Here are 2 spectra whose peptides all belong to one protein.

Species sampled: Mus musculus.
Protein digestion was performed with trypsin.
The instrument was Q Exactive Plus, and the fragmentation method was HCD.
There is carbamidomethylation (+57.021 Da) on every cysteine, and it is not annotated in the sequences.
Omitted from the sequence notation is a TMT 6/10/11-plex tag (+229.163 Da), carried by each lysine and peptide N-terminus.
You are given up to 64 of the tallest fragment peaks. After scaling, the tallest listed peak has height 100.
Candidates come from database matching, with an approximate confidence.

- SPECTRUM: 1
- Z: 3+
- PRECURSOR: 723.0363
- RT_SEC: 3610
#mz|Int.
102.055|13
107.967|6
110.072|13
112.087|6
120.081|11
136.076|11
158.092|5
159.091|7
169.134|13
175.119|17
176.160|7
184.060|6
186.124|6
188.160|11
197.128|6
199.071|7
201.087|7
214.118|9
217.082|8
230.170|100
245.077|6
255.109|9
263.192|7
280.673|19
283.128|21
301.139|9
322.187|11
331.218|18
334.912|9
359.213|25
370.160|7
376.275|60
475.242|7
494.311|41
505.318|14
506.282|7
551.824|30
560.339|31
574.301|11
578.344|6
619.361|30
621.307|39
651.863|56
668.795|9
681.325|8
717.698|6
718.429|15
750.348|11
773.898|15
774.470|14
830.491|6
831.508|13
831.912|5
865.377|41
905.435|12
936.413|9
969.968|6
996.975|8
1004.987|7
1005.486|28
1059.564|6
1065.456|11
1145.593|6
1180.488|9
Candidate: EFDEDAEDRLVNEK, 0.99
Fragment matches: 376.275 is y1; 505.318 is y2; 619.361 is y3; 718.429 is y4; 831.508 is y5; 494.311 is y6^2; 551.824 is y7^2; 651.863 is y9^2; 773.898 is y11^2; 359.213 is b1; 506.282 is b2; 621.307 is b3; 750.348 is b4; 865.377 is b5; 936.413 is b6; 1065.456 is b7; 1180.488 is b8; 668.795 is b9^2; 331.218 is a1; 186.124 is int VN-CO; 201.087 is int AE; 214.118 is int VN; 217.082 is int DE-CO; 245.077 is int DE; 102.055 is Imm-E; 112.087 is Imm-R-NH3; 120.081 is Imm-F; 230.170 is intact tag

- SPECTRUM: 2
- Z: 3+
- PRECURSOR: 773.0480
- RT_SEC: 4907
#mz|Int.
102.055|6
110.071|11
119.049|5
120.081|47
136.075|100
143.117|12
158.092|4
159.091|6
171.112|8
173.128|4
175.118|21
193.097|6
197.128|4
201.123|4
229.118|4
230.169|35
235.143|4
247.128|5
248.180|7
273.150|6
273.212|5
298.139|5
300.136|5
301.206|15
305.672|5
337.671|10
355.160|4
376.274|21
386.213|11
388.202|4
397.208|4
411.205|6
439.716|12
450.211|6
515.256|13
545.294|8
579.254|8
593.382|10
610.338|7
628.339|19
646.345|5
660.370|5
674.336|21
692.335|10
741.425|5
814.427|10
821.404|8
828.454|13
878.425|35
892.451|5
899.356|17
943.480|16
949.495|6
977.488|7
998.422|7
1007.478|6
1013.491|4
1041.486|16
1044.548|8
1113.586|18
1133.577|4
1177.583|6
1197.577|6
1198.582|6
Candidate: APM[+15.9949]EFGYVGIDSILEQM[+15.9949]R, 0.99
Fragment matches: 175.118 is y1; 450.211 is y3; 579.254 is y4; 692.335 is y5; 892.451 is y7; 1007.478 is y8; 1177.583 is y10; 301.206 is b1; 545.294 is b3; 674.336 is b4; 821.404 is b5; 878.425 is b6; 1041.486 is b7; 1197.577 is b9; 158.092 is y1-NH3; 386.213 is y3-CH4SO; 515.256 is y4-CH4SO; 628.339 is y5-CH4SO; 741.425 is y6-CH4SO; 828.454 is y7-CH4SO; 943.480 is y8-CH4SO; 1113.586 is y10-CH4SO; 610.338 is b4-CH4SO; 814.427 is b6-CH4SO; 977.488 is b7-CH4SO; 1133.577 is b9-CH4SO; 273.212 is a1; 646.345 is a4; 1013.491 is a7; 143.117 is int GI-CO; 171.112 is int GI; 173.128 is int SI-CO; 201.123 is int SI; 229.118 is int ID; 102.055 is Imm-E; 120.081 is Imm-F; 136.075 is Imm-Y; 230.169 is intact tag; 1198.582 is b9 isotope

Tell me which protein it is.
Septin-9 (Septin9, Q80UG5).

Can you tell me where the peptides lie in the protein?
APMEFGYVGIDSILEQMR (270-287), EFDEDAEDRLVNEK (475-488).

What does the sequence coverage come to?
Sequence coverage is 5% (32 of 583 residues).